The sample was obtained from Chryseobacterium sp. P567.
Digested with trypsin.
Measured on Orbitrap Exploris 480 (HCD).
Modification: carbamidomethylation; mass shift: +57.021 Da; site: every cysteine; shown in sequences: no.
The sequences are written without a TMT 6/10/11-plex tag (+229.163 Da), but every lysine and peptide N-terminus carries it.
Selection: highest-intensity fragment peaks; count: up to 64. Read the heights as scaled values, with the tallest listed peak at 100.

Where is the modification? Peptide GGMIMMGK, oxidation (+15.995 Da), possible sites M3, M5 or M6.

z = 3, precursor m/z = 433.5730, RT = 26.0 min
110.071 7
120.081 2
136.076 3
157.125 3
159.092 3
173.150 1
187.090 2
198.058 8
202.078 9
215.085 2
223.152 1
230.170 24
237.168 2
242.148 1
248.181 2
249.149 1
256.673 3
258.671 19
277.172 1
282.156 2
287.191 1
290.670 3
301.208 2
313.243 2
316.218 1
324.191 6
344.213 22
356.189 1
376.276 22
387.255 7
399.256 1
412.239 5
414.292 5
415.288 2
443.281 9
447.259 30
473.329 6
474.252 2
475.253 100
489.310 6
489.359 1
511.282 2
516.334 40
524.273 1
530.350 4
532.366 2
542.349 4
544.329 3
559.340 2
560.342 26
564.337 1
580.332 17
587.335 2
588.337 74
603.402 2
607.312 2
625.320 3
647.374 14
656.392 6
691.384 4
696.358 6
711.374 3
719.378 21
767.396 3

Placement on M6 fits y3(2+) at 290.670, y3 at 580.332 and b5 at 719.378; placement on M5 does not. On the basis of b3 at 475.253, b4 at 588.337 and b5 at 719.378, the site that fits is M6, not M3. M6 bears the modification, and the peptide is GGMIMM(ox)GK.

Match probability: 98%
Ion assignments:
- 376.276: y1
- 580.332: y3
- 290.670: y3(2+)
- 711.374: y4
- 356.189: y4(2+)
- 287.191: b1
- 344.213: b2
- 475.253: b3
- 588.337: b4
- 719.378: b5
- 415.288: y2-H2O
- 516.334: y3-CH4SO
- 258.671: y3-CH4SO(2+)
- 282.156: y3-NH3(2+)
- 647.374: y4-CH4SO
- 324.191: y4-CH4SO(2+)
- 316.218: a2
- 447.259: a3
- 560.342: a4
- 691.384: a5
- 412.239: p-CH4SO(3+)
- 230.170: whole tag